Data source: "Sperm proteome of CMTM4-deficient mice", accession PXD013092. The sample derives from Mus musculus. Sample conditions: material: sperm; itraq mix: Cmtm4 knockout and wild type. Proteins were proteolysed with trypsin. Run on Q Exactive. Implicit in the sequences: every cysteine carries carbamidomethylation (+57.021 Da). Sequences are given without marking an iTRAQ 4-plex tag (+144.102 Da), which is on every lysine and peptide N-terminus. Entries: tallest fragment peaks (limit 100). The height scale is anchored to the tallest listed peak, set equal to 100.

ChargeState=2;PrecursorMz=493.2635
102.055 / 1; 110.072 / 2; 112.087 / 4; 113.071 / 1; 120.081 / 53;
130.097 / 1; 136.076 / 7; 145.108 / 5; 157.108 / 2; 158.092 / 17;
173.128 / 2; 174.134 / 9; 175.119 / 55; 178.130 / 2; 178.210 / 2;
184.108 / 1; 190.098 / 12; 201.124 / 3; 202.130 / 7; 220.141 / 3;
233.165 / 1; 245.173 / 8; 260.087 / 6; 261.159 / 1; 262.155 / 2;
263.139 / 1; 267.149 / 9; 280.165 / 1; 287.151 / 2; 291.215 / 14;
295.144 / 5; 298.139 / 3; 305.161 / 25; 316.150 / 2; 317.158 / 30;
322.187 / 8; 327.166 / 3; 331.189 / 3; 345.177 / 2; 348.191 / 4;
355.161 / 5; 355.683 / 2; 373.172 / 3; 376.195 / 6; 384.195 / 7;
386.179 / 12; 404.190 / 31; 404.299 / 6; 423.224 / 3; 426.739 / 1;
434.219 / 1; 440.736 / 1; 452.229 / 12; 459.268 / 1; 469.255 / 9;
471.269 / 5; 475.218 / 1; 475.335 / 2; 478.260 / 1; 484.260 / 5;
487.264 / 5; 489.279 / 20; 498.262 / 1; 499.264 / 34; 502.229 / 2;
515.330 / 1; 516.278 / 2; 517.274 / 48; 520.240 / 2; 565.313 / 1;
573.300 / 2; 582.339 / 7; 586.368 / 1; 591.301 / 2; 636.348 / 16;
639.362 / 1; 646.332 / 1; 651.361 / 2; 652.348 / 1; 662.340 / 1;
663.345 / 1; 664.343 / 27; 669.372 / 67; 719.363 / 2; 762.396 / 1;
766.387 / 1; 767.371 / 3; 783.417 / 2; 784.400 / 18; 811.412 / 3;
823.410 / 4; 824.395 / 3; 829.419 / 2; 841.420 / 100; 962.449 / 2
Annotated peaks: y1 +R at 175.119, y2 +F at 322.187, y4 +FI at 582.339, y5 +S at 669.372, y6 +D at 784.400, b1 +G at 202.130, b2 +D at 317.158, b3 +S at 404.190, b5 +FI at 664.343, b6 +F at 811.412, y1-H2O at 157.108, y1-NH3 at 158.092, y2-NH3 at 305.161, y4-NH3 at 565.313, y5-H2O at 651.361, y5-NH3 at 652.348, y6-H2O at 766.387, y6-NH3 at 767.371, b3-H2O at 386.179, b5-H2O at 646.332, a1 at 174.134, a3 at 376.195, a5 at 636.348, a6 at 783.417, precursor-H2O++ at 484.260, int. FI-CO at 233.165, int. FI at 261.159, int. SFI at 348.191, imm. R-NH3 at 112.087, imm. F at 120.081, tag ion at 145.108
First choice: GDSFIFR
Assignment confidence: 0.70
Neutral mass: 984.512 Da